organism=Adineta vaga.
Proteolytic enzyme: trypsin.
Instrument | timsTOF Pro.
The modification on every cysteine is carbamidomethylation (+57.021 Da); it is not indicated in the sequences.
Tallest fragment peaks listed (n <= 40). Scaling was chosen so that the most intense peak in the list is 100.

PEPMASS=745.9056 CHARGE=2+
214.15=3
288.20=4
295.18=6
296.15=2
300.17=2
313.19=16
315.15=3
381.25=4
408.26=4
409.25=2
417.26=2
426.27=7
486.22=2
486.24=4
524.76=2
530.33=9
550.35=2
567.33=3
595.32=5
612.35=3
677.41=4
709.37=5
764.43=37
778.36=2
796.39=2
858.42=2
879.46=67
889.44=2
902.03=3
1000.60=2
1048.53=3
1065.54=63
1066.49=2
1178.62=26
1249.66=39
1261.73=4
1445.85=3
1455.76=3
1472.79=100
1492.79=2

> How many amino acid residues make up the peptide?
Peptide length = 12 residues.

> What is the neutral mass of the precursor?
From (m/z − 1.00728) × 2 we get 1489.797 Da.

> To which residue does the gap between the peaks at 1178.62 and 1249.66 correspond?
Spacing 71.04 -> alanine (A), residue mass 71.04.

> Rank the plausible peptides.
1. QIALWDSFLELR (confidence 99%)

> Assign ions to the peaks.
y7 at 879.46 | y8 at 1065.54 | y10 at 1249.66 | y6 at 764.43 | y9 at 1178.62 | b3 at 313.19 | y4 at 530.33 | b4 at 426.27 | b3-H2O at 295.18 | b6-H2O at 709.37 | b5-NH3 at 595.32 | y5 at 677.41 | b4-H2O at 408.26 | y2 at 288.20 | b5 at 612.35 | a2 at 214.15 | b4-NH3 at 409.25 | y8-NH3²⁺ at 524.76